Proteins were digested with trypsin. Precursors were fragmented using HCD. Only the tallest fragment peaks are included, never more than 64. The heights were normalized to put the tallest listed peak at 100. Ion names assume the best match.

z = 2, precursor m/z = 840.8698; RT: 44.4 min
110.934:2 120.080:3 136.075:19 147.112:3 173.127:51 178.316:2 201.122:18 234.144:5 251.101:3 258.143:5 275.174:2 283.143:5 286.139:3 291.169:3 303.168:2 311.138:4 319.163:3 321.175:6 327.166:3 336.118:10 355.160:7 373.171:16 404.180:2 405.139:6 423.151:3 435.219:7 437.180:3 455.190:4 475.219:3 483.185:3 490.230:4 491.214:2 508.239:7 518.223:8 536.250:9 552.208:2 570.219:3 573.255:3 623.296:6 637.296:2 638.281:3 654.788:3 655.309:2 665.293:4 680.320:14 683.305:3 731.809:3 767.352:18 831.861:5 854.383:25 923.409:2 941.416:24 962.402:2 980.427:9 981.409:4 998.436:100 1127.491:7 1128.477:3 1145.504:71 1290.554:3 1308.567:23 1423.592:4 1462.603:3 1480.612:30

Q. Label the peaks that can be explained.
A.
mz,ion
120.080,Imm-F
136.075,Imm-Y
147.112,y1+
173.127,a2+
201.122,b2+
234.144,y2+
258.143,b3+
283.143,int YF-CO
286.139,int IGD
303.168,y3-H2O+
311.138,int YF
321.175,y3+
336.118,int GDY
355.160,b4-H2O+
373.171,b4+
435.219,y4+
455.190,int YFGS
483.185,int GDYF
491.214,y11-NH3++
518.223,b5-H2O+
573.255,y12++
623.296,y6+
654.788,y13++
655.309,a6+
665.293,b6-H2O+
680.320,y7+
683.305,b6+
731.809,y15-H2O++
767.352,y8+
831.861,p-H2O++
854.383,y9+
923.409,y10-H2O+
941.416,y10+
980.427,y11-H2O+
981.409,y11-NH3+
998.436,y11+
1127.491,y12-H2O+
1128.477,y12-NH3+
1145.504,y12+
1290.554,y13-H2O+
1308.567,y13+
1423.592,y14+
1462.603,y15-H2O+
1480.612,y15+

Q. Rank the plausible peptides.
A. SIGDYFGSSSGSTNSSK 0.99

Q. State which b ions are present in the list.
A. b2, b3, b4 and b6.

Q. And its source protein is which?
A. BY PROTMAP: gi|647396450|emb|CDR38666.1| RHTO0S03e11914g1_1 [Rhodosporidium toruloides] (FGENESH: predicted gene_17.53, A0A0K3CP02, Rhodotorula toruloides), residues 1637 to 1653; the same sequence is also encoded elsewhere (other genes: 1).